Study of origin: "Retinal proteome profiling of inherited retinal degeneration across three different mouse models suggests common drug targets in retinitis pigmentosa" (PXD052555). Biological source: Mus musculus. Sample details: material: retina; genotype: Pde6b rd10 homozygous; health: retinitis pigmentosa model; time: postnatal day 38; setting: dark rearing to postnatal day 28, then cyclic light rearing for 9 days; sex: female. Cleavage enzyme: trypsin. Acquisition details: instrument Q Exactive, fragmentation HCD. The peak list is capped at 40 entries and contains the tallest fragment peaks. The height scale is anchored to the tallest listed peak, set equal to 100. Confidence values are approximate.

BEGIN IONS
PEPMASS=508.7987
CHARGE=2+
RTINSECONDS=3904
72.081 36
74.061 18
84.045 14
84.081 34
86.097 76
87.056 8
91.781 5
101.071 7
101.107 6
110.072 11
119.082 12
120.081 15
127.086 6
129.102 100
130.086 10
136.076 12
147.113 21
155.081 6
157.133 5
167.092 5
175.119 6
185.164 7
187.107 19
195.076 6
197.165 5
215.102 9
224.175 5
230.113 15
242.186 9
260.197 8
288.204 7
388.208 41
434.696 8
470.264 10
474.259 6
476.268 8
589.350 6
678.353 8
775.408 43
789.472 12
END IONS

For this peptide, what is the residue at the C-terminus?
It is arginine (R).

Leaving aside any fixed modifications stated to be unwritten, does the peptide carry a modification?
No reportable modification.

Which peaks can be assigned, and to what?
y1 +R (175.119), y2 +I (288.204), y6 (678.353), y7 +P (775.408), y7²⁺ (388.208), b2 +KL (242.186), b2-H2O (224.175), a1 (101.107), imm E-H2O (84.045), imm K-NH3 (84.081), imm L/I (86.097), imm F (120.081)

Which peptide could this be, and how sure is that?
KLPGFGEIR
ID confidence: confident, 99%

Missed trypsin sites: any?
1, located after K1.

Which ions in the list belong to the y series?
y1, y2, y6 and y7.